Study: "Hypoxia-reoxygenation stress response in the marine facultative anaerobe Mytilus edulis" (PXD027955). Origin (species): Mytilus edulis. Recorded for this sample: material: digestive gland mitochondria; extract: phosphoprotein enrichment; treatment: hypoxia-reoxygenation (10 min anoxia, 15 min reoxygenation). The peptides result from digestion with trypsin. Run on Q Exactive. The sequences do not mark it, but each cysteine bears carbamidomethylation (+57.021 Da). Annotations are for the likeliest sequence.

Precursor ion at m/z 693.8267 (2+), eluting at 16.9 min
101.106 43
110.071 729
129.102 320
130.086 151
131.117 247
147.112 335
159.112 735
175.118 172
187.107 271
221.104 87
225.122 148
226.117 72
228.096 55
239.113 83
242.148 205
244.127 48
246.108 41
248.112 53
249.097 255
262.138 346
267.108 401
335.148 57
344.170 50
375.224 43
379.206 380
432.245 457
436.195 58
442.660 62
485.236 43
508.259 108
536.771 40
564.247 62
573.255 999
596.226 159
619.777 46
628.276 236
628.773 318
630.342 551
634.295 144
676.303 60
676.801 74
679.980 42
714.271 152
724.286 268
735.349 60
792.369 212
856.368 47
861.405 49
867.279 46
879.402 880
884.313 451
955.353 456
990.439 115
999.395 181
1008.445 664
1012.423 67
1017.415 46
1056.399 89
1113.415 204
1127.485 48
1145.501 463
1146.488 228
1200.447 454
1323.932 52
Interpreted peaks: 101.106 immonium K | 110.071 immonium H | 129.102 y(1)-H2O+ | 130.086 y(1)-NH3+ | 147.112 y(1)+ | 225.122 b(2)-NH3+ | 228.096 int SGT-H2O | 239.113 int HE-CO | 242.148 b(2)+ | 244.127 y(2)-H2O+ | 246.108 int SGT | 249.097 int HE-H2O | 262.138 y(2)+ | 267.108 int HE | 375.224 y(3)+ | 379.206 b(3)+ | 432.245 y(4)+ | 564.247 y(11)-H2O++ | 573.255 y(11)++ | 628.276 y(12)-H2O++ | 628.773 y(12)-NH3++ | 634.295 y(6)+ | 735.349 y(7)+ | 792.369 y(8)+ | 879.402 y(9)+ | 990.439 y(10)-H2O+ | 1008.445 y(10)+ | 1012.423 b(10)+ | 1127.485 y(11)-H2O+ | 1145.501 y(11)+
Best match: IQHESGTSDGLDK (confident)
Formula: C56H91N17O24
Mass error: -2.5 ppm
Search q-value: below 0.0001
Protein's organism: Mytilus edulis
Measured neutral mass: 1385.639 Da
Order taken from the database: I1-Q2, S8-D9